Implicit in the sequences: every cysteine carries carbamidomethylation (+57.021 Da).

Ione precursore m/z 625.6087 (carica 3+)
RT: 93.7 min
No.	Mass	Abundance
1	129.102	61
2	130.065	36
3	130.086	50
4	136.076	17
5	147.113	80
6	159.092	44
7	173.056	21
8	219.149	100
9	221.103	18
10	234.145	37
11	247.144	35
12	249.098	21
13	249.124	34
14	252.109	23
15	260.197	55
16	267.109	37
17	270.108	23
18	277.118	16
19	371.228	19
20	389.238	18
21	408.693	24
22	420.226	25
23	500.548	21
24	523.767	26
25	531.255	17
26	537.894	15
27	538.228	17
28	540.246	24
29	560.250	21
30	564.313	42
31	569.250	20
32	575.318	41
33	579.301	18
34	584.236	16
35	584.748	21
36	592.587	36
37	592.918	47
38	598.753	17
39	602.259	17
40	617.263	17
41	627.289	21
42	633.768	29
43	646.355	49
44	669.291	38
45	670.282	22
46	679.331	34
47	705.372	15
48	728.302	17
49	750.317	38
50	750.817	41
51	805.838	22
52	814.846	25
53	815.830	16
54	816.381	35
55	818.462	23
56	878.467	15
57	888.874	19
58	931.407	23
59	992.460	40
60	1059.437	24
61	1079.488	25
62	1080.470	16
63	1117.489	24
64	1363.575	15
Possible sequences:
  VFEHNMWDHMQWSK (prob. 0.99)
PTMs: none
Formula: C85H115N23O22S2
Calculated monoisotopic mass: 1873.8028 Da
Cleavages seen: 11 of 13
Species: Homo sapiens
Observed mass: 1873.804 Da
Order not fixed by the main ion series: H4-N5, M10-Q11
Annotated peaks: y1-H2O = 129.102, y1-NH3 = 130.086, y1 = 147.113, imm(W) = 159.092, a2 = 219.149, y2 = 234.145, b2 = 247.144, y6^2 = 408.693, y3 = 420.226, y11^3 = 500.548, y4-NH3 = 531.255, y13^3 = 592.587, y13^3 iso1 = 592.918, b9^2 = 598.753, b5 = 627.289, y5 = 679.331, b11^2 = 728.302, y11^2 = 750.317, y11^2 iso1 = 750.817, y12-H2O^2 = 805.838, y12^2 = 814.846, y6 = 816.381, y7 = 931.407, b8 = 1059.437, y8 = 1117.489

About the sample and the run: Organism: Homo sapiens. Protease used: trypsin. Spectra were acquired by HCD fragmentation.